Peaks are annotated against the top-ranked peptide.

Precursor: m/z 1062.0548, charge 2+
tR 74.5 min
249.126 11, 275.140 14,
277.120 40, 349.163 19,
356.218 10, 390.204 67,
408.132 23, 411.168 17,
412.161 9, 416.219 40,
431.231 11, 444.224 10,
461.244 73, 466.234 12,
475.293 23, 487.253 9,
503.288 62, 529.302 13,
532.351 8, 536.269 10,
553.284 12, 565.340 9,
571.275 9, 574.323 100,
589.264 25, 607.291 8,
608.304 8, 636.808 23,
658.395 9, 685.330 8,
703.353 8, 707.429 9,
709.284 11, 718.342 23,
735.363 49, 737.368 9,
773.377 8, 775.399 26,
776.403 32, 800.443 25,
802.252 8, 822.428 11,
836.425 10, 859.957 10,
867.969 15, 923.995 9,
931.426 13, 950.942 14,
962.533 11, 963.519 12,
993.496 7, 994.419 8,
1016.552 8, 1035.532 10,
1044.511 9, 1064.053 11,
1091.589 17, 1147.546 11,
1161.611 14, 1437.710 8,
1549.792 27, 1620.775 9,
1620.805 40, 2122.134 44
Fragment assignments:
m/z 249.13: a2
m/z 277.12: b2
m/z 356.22: internal-ELL
m/z 390.20: b3
m/z 475.29: a4
m/z 503.29: b4
m/z 536.27: y6
m/z 574.32: b5
m/z 589.26: internal-PQYAE
m/z 718.34: y8-NH3
m/z 735.36: y8
m/z 775.40: y15^2
m/z 924.00: y18^2
m/z 1161.61: y12
m/z 1549.79: y15
m/z 1620.81: y16
Likeliest peptide: FELLAPQYAELLQAASSGSK
Estimated probability: 90%
Formula: C96H151N23O31
Theoretical neutral mass: 2122.0946 Da
Error: +0.2 ppm
Explained intensity: 43%
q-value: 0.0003
Observed mass: 2122.095 Da
Residues whose order the peaks leave open: F1-E2, P6-Y8, A9-L12, Q13-A14, A15-K20

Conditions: The sample analysed here came from Chlamydomonas reinhardtii. The study asks how mitochondrial complex I, including the ferredoxin bridge and carbonic anhydrase domain, is assembled in Chlamydomonas reinhardtii, focusing on the assembly factor NDUFAF3. Mitochondria from a strain with C-terminally 3xFLAG-tagged NDUFAF3 were used for anti-FLAG immunoprecipitations, compared with wild-type mitochondria. Protein G immunoprecipitations with or without TYKY antibodies were also run, and interacting proteins were identified by mass spectrometry. Conditions of this sample: material: purified mitochondria; extract: immunoprecipitation eluate. Digested with trypsin. Acquired on Q Exactive.